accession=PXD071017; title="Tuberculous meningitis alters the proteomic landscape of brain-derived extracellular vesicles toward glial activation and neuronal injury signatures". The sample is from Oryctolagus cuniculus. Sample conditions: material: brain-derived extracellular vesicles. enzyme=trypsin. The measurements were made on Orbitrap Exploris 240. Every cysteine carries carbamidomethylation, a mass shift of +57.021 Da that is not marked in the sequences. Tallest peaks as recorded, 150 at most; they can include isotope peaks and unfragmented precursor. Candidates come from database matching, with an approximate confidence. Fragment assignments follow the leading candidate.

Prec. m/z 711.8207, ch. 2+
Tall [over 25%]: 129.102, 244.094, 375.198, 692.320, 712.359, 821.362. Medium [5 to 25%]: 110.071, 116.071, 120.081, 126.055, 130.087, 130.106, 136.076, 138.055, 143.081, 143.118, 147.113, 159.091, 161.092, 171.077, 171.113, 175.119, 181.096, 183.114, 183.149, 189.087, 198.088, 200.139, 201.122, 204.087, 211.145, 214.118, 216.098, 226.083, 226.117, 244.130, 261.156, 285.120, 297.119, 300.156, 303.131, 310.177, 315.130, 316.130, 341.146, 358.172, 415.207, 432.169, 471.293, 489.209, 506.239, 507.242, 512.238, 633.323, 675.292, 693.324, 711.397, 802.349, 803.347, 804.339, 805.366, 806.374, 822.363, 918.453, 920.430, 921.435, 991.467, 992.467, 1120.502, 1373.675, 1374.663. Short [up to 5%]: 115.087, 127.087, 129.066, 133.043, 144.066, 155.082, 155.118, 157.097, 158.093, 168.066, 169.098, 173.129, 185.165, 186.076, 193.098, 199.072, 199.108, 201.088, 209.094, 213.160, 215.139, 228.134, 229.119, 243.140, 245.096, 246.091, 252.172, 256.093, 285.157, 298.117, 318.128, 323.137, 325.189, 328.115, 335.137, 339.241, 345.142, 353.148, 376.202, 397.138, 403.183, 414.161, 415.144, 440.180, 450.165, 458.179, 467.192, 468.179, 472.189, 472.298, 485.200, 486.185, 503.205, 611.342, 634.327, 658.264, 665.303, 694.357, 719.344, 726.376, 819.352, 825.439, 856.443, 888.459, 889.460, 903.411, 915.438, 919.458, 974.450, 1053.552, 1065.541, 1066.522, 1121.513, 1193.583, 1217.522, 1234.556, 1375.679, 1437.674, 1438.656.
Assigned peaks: y(1) (147.113) | y(2) (261.156) | y(3) (375.198) | y(4) (506.239) | y(5) (692.320) | y(6) (821.362) | y(7) (920.430) | y(8) (991.467) | y(9) (1120.502) | y(10) (1234.556) | b(2) (189.087) | b(3) (303.131) | b(4) (432.169) | b(5) (503.205) | y(1)-H2O (129.102) | y(1)-NH3 (130.087) | y(2)-NH3 (244.130) | y(3)-NH3 (358.172) | y(4)-NH3 (489.209) | y(5)-NH3 (675.292) | y(6)-H2O (803.347) | y(6)-NH3 (804.339) | y(7)-NH3 (903.411) | y(10)-NH3 (1217.522) | b(2)-H2O (171.077) | b(3)-H2O (285.120) | b(4)-H2O (414.161) | b(4)-NH3 (415.144) | b(5)-H2O (485.200) | b(5)-NH3 (486.185) | a(2) (161.092) | int. NEA-H2O (297.119) | int. EAV (300.156) | int. NEA (315.130) | int. TNE (345.142) | imm(W) (159.091) | y(1)-H2O M+1 (130.106) | int. NEA M+1 (316.130) | y(3) M+1 (376.202) | y(4) M+1 (507.242) | y(5) M+1 (693.324) | y(6) M+1 (822.363) | y(7) M+1 (921.435) | y(8) M+1 (992.467) | y(9) M+1 (1121.513)
Plausible peptides: {"STNEAVEWMNNK": "confident, 99%"}
Mods: none
Molecular formula: C59H91N17O22S
Monoisotopic mass: 1421.6245 Da
Error: +1.6 ppm
Explained intensity: 47%
Cleavages seen: 10 of 11
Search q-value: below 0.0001
Protein's organism: Oryctolagus cuniculus
Neutral mass: 1421.627 Da
Residues whose order the peaks leave open: S1-T2
Another precursor seems to contribute: NLKPIKPM[+15.9949]QFLGDEETVR (3+), giving y(1) (175.119) | b(2) (228.134) | y(5) (633.323) | y(7) (805.366) | y(8) (918.453) | y(10) (1193.583) | y(12) (1437.674)